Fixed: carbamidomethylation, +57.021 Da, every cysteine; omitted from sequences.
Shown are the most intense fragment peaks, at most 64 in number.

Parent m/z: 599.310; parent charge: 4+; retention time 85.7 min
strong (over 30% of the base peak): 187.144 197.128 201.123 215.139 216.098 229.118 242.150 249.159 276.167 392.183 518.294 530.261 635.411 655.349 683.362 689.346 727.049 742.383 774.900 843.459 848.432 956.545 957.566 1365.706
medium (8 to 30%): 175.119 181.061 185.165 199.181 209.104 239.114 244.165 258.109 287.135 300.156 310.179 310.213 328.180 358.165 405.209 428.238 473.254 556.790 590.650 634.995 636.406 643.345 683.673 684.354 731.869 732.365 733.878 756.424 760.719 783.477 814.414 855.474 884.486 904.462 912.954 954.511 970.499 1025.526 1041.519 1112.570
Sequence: SQAALVEFGADFDHSAIPIHIR - fairly high
Modified residues: none
Formula: C108H164N30O32
Theoretical neutral mass: 2393.2128 Da
Explained intensity: 10%
Protein: PNMA family member 8B (Pnma8b, G3X9N3)
Residues: 62-83
Order taken from the database: S1-Q2, A4-V6, G9-I21
Peak labels: 216.098 is b2, 727.049 is y20^3, 774.900 is y14^2, 848.432 is y15^2, 287.135 is b3, 175.119 is y1, 912.954 is y16^2
Probable co-eluting peptide: LTLYDIAHTPGVAADLSHIETR, 4+, precursor 599.07. Ions: 215.139 is b2, 276.167 is y2, 405.209 is y3, 518.294 is y4, 655.349 is y5, 742.383 is y6, 855.474 is y7, 970.499 is y8, 1112.570 is y10, 1365.706 is y13

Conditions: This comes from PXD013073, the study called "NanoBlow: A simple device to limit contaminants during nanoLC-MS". The sample was obtained from Mus musculus. The sample: material: brain tryptic digest; dose: 100 ng peptide injected. The digestion used trypsin. Fragmentation was carried out by HCD, with Q Exactive as the instrument.